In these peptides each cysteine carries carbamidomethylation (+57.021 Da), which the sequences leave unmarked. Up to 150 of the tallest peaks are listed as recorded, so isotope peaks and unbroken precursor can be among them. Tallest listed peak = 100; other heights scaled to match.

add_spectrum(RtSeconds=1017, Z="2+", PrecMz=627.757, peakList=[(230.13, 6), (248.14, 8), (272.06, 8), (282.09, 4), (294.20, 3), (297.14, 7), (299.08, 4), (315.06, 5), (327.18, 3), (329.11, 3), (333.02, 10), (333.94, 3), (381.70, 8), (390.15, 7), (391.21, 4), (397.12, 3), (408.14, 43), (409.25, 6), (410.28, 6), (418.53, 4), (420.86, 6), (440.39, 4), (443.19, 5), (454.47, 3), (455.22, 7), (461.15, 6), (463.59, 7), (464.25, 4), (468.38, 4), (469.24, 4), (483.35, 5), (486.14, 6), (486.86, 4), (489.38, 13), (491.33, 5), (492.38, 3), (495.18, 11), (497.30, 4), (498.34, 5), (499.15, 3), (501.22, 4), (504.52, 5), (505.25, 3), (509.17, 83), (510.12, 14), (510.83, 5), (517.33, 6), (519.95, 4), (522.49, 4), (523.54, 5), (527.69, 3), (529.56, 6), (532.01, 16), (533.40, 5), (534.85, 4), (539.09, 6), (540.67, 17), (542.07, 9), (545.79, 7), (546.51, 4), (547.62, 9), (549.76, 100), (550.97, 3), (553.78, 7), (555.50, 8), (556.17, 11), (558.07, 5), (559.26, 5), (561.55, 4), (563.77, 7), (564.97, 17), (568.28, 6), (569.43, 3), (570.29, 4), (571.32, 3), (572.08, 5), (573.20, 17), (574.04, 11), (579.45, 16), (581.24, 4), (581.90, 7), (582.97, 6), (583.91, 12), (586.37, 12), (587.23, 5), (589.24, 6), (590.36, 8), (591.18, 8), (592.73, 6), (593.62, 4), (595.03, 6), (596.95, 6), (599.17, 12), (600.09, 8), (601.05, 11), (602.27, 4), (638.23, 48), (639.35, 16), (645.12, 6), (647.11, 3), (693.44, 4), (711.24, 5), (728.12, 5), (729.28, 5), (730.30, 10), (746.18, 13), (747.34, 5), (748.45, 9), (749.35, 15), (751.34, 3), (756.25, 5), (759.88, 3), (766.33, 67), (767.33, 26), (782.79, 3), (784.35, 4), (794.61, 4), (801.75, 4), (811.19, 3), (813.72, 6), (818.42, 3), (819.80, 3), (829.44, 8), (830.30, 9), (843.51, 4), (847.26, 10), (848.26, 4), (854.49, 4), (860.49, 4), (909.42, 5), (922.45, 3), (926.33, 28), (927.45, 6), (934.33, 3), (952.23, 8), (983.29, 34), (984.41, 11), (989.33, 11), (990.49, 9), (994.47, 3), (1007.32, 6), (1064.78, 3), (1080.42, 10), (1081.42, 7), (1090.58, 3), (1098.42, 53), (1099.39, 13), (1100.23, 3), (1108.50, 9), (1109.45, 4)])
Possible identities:
1) GVDGCQETCTK	almost certain, 99%
Mods: only the fixed ones
Chemical formula: C47H79N15O21S2
Matched intensity: 48%
Cleavages seen: 9 of 10
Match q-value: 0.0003
Stretches of unproven order: G1-V2
Ions assigned: 230.13 (y2-H2O), 248.14 (y2), 272.06 (b3), 329.11 (b4), 390.15 (y3-H2O), 408.14 (y3), 409.25 (y3+i), 509.17 (y4), 510.12 (y4+i), 549.76 (y9²⁺), 599.17 (b6-H2O or y10²⁺), 638.23 (y5), 639.35 (y5+i), 746.18 (b7), 747.34 (b7+i), 766.33 (y6), 767.33 (y6+i), 830.30 (b8-NH3), 847.26 (b8), 848.26 (b8+i), 926.33 (y7), 927.45 (y7+i), 983.29 (y8), 984.41 (y8+i), 989.33 (b9-H2O), 1007.32 (b9), 1098.42 (y9), 1099.39 (y9+i), 1108.50 (b10), 1109.45 (b10+i)

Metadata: The protease here was trypsin. The measurements used LTQ Orbitrap Velos as the mass spectrometer and CID for fragmentation. Expect fragment mass errors of up to 0.5 m/z.